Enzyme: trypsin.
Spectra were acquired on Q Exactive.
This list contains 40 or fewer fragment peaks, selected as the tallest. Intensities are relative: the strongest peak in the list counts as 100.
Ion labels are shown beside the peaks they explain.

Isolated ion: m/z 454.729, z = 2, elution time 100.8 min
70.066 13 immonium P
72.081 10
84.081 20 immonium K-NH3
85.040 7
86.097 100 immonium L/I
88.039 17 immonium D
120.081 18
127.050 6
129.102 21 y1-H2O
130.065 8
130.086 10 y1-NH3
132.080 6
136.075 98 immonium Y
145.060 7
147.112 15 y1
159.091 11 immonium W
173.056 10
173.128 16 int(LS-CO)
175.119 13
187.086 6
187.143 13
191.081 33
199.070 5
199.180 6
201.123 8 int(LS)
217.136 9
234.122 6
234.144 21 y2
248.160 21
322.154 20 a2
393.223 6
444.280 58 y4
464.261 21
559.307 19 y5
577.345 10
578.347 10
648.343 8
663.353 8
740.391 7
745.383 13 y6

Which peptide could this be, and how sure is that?
YWDPLSK
Confidence in the match: firm

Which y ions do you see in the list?
y1, y2, y4, y5 and y6.

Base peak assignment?
The signal at m/z 86.097 is annotated immonium L/I: the immonium ion of leucine or isoleucine.

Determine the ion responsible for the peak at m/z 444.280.
m/z 444.280 is y4: the last 4 residues (PLSK), charge 1+.

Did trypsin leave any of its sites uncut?
It has none.